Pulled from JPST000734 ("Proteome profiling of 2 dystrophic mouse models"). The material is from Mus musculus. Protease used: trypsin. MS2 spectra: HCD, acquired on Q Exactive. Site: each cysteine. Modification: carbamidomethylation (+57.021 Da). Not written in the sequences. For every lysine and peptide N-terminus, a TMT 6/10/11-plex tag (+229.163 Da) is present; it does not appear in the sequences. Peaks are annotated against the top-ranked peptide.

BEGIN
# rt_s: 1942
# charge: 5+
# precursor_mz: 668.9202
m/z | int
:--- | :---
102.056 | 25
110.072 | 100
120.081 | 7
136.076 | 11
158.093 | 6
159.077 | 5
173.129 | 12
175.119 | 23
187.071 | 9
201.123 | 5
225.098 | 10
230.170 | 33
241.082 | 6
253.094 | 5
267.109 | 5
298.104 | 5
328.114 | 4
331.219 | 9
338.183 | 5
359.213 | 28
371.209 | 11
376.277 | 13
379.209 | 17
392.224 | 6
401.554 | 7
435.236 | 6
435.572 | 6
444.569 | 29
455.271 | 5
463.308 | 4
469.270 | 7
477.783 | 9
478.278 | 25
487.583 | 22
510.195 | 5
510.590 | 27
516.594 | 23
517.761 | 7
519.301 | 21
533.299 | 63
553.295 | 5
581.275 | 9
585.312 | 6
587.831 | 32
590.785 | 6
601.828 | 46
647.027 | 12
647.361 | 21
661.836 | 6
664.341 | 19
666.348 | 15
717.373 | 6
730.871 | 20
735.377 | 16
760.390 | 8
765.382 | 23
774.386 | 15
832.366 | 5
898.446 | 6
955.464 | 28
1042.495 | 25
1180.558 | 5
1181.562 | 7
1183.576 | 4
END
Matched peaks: 175.12 [y1], 379.21 [y3], 478.28 [y4], 664.34 [y6], 735.38 [y7], 898.45 [y8], 955.46 [y9], 1042.50 [y10], 359.21 [b1], 585.31 [b3], 371.21 [b4^2+], 469.27 [b6^2+], 533.30 [b7^2+], 601.83 [b8^2+], 401.55 [b8^3+], 666.35 [b9^2+], 444.57 [b9^3+], 730.87 [b10^2+], 487.58 [b10^3+], 774.39 [b11^2+], 516.59 [b11^3+], 158.09 [y1-17], 717.37 [y7-18], 581.28 [y11-18^2+], 765.38 [b11-18^2+], 331.22 [a1], 159.08 [int(EG-28)], 173.13 [int(SI-28)], 187.07 [int(EG)], 201.12 [int(SI)], 225.10 [int(HS)], 253.09 [int(DH)], 267.11 [int(HE)], 102.06 [Imm-E], 110.07 [Imm-H], 120.08 [Imm-F], 136.08 [Imm-Y], 230.17 [tag ion]
Top hit: EPERPVQHEESIEGEADHSGYAGEVGFR - very high
Modified residues: only the fixed ones
Molecular formula: C140[13C]4H215N40[15N]O51
Mass error: +1.5 ppm
Bonds covered: 17 of 27
Precursor neutral mass: 3339.565 Da